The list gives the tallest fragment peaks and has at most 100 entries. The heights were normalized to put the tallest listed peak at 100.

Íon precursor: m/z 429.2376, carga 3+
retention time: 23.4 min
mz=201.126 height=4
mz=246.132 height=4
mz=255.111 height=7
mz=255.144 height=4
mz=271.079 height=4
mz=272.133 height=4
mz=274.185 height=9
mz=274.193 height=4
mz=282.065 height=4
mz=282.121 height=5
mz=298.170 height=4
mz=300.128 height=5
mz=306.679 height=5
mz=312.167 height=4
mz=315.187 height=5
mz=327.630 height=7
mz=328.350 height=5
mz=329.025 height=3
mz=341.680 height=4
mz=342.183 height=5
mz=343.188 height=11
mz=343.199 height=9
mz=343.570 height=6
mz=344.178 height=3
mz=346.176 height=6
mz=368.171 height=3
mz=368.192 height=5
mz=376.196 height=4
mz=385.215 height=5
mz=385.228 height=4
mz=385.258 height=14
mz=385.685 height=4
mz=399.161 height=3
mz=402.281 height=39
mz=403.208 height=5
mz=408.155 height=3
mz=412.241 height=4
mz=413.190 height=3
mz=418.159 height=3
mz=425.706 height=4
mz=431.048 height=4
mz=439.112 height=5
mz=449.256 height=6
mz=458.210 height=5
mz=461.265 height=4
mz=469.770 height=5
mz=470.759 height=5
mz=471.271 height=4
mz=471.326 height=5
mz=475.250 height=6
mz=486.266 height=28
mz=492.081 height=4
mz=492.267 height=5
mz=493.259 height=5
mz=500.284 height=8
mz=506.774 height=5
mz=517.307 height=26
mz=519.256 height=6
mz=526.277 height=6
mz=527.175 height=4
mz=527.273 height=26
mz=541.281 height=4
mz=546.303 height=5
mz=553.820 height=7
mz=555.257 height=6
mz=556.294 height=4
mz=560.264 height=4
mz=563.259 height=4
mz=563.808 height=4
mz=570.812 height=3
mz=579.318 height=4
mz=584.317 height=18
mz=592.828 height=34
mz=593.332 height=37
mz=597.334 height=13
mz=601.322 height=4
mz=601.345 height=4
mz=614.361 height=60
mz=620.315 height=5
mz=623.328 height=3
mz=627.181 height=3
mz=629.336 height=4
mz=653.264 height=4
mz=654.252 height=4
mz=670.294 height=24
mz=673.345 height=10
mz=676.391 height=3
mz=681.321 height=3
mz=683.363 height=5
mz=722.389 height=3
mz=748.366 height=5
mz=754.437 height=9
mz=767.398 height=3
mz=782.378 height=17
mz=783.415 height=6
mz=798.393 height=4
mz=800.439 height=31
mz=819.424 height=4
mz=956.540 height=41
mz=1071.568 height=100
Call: TLDRWPDKVR - 99%
PTMs: none; Calculated monoisotopic mass: 1284.6939 Da; Precursor mass error: -2.3 ppm; Share of listed intensity explained: 56%; Bond coverage: 9 of 9; Source protein: Leucine--tRNA ligase (leuS, B8GW27); Residues: 208-217; Protein's organism: Caulobacter vibrioides; Observed mass: 1284.691 Da; Residues the ladder does not order: none
Ion assignments: DR internal at 272.133, y(2) at 274.185, RW internal at 343.188, DKV internal at 343.199, b(6)-H2O^2+ at 376.196, LDR internal at 385.215, y(3)-NH3 at 385.258, y(3) at 402.281, DRW internal at 458.210, y(7)-H2O^2+ at 469.770, b(4) at 486.266, y(4)-NH3 at 500.284, y(4) at 517.307, b(9)^2+ at 556.294, y(9)-NH3^2+ at 584.317, y(9)^2+ at 592.828, y(9)^2+ isotope at 593.332, y(5)-NH3 at 597.334, y(5) at 614.361, y(6)-NH3 at 783.415, y(6) at 800.439, y(7) at 956.540, y(8) at 1071.568

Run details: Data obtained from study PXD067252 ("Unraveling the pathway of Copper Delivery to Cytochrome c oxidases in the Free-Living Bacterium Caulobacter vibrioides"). The sample comes from Caulobacter vibrioides NA1000. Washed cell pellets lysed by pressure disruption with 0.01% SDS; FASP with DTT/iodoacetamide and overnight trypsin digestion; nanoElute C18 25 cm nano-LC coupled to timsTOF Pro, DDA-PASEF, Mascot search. Recorded for this sample: strain: NA1000; material: whole cells. Digestion of the proteins employed trypsin. The spectra were recorded on timsTOF Pro.